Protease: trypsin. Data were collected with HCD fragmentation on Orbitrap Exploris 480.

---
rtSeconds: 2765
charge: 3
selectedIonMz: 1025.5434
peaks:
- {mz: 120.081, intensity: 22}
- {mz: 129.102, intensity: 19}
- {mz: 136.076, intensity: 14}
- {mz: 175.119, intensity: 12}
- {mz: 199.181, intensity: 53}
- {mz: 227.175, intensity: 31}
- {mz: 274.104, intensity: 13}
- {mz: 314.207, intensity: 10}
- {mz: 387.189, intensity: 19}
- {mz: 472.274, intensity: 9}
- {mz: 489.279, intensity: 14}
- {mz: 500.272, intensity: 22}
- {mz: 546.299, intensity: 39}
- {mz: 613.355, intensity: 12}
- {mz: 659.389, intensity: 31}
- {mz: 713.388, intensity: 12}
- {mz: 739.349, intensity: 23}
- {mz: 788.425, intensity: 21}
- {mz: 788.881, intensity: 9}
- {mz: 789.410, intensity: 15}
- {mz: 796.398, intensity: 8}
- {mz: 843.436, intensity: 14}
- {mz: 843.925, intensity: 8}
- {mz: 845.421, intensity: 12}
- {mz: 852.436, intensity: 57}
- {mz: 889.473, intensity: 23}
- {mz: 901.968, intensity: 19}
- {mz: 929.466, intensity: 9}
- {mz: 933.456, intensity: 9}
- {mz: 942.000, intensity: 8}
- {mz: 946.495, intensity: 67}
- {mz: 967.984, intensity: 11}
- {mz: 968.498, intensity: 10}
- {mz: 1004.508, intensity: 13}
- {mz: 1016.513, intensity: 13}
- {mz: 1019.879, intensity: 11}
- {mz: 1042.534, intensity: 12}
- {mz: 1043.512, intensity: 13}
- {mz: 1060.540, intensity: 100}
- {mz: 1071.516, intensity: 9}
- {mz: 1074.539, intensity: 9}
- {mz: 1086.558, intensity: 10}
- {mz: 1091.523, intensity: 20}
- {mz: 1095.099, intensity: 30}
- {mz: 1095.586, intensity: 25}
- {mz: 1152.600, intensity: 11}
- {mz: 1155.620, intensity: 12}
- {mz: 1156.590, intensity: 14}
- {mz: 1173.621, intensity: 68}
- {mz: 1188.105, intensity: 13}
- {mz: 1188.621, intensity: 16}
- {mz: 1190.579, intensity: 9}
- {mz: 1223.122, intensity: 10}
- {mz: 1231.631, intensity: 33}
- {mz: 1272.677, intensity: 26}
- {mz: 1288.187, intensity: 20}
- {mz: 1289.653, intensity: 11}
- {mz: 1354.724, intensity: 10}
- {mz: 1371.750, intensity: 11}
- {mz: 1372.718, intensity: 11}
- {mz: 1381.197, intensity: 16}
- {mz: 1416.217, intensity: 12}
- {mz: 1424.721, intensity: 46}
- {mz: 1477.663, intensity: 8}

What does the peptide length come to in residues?
The peptide is 30 residues long.

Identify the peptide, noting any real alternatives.
LLSGELSADLRAQAYDVVLNGTELGGGSIR
Confidence: almost certain

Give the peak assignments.
175.12: y1 +R, 489.28: y5, 546.30: y6 +G, 659.39: y7 +L, 788.43: y8 +E, 889.47: y9 +T, 946.50: y10 +G, 1060.54: y11 +N, 1173.62: y12 +L, 1272.68: y13 +V, 1371.75: y14 +V, 1095.10: y21++, 1152.60: y22++ +D, 1188.11: y23++ +A, 1231.63: y24++ +S, 1288.19: y25++ +L, 1381.20: y27++ +GE, 1424.72: y28++ +S, 227.18: b2 +LL, 314.21: b3 +S, 500.27: b5 +GE, 613.36: b6 +L, 1354.72: b13, 713.39: b14++ +A, 852.44: b16++ +YD, 901.97: b17++ +V, 929.47: y10-NH3, 1042.53: y11-H2O, 1043.51: y11-NH3, 1156.59: y12-NH3, 1223.12: y24-NH3++, 1416.22: y28-NH3++, 843.44: b16-H2O++, 843.93: b16-NH3++, 199.18: a2, 472.27: a5, 274.10: int(SGE), 387.19: int(LSGE), 136.08: immonium Y

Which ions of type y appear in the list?
y1, y5, y6, y7, y8, y9, y10, y11, y12, y13, y14, y21, y22, y23, y24, y25, y27 and y28.